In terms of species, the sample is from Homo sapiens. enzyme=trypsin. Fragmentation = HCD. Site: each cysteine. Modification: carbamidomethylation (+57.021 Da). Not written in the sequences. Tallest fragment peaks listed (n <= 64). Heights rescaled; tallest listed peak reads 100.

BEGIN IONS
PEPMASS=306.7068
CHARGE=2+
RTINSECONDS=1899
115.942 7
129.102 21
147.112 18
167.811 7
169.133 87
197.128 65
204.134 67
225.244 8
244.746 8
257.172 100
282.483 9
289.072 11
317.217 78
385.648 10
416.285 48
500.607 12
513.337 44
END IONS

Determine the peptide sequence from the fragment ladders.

The uncharged mass of the precursor at m/z 306.7068 (2+) is 611.399 Da.

With water plus a proton (19.018) as the starting point, the y ladder from the C-terminus reads:
y1 147.112: +128.094 = K
y2 204.134: +57.022 = G
y3 317.217: +113.083 = L/I
y4 416.285: +99.068 = V
y5 513.337: +97.052 = P
Whole peptide (MH+) minus the last y ion: 99.07 = V

The matched sequence, VPVLGK, has a theoretical mass of 611.401 Da. The ladders do not distinguish L from I.

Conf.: confident, 99%
Marked peaks: 147.112 (y1+), 204.134 (y2+), 317.217 (y3+), 416.285 (y4+), 513.337 (y5+), 257.172 (y5++), 197.128 (b2+), 129.102 (y1-H2O+), 169.133 (a2+)